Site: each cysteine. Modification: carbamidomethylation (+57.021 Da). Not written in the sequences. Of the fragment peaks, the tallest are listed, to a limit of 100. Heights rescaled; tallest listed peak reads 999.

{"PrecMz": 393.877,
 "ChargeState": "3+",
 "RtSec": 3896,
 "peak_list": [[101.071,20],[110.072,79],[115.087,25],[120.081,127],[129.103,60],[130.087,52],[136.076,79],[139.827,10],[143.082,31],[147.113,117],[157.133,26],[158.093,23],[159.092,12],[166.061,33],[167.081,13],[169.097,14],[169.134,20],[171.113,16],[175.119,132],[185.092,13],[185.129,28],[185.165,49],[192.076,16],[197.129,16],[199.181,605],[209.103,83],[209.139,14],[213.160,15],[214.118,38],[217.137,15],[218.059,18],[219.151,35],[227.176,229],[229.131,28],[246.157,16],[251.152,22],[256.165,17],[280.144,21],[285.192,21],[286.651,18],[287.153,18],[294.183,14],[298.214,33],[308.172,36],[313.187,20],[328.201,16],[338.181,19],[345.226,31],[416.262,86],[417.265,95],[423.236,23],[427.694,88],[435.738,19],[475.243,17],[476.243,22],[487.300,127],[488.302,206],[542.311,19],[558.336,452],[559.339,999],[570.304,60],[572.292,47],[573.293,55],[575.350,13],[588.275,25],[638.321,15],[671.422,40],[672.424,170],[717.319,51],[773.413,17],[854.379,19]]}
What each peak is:
- y1, 175.119
- y4, 588.275
- y5, 717.319
- y6, 854.379
- y6++, 427.694
- b2, 213.160
- y1-NH3, 158.093
- a2, 185.165
- imm H, 110.072
- imm Y, 136.076
Suggested sequence: VLIHEYYSR
Probability: 80%

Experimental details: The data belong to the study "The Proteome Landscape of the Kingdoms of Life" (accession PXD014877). Experimental condition: organism: Gallus gallus; fraction: high-pH fraction 7. Digestion protease: trypsin. Fragmentation was carried out by HCD, with Q Exactive as the instrument.